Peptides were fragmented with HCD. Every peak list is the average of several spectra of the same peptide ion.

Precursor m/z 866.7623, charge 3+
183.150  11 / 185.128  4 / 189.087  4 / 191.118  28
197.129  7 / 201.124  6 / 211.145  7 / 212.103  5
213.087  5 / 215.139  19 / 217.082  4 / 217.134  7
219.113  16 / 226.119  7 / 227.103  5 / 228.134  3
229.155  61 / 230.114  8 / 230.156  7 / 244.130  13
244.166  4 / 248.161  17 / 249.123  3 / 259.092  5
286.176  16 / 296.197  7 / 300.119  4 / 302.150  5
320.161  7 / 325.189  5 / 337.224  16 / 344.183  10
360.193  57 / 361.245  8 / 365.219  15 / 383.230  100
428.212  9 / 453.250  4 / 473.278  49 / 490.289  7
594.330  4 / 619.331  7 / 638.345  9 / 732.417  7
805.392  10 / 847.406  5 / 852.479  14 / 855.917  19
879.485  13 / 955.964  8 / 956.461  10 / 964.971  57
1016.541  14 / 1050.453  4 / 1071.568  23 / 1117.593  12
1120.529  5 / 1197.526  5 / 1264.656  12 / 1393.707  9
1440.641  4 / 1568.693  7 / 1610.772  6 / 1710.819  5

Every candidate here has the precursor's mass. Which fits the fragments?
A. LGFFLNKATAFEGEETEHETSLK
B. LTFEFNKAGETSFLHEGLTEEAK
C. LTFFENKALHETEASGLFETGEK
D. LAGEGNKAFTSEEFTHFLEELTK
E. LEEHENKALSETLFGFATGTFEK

Choice D, LAGEGNKAFTSEEFTHFLEELTK. b and y ions matched: 0 for A, 1 for B, 1 for C, 16 for D and 0 for E.

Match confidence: 0.99
Labelled peaks:
185.128 → b2
248.161 → y2
302.150 → int AFT-H2O
320.161 → int AFT
344.183 → int ELT
361.245 → y3
428.212 → b5
490.289 → y4
619.331 → y5
732.417 → y6
805.392 → y13(2+)
847.406 → y14-NH3(2+)
855.917 → y14(2+)
879.485 → y7
955.964 → y16-H2O(2+)
956.461 → y16-NH3(2+)
964.971 → y16(2+)
1016.541 → y8
1117.593 → y9
1264.656 → y10
1393.707 → y11
1710.819 → y14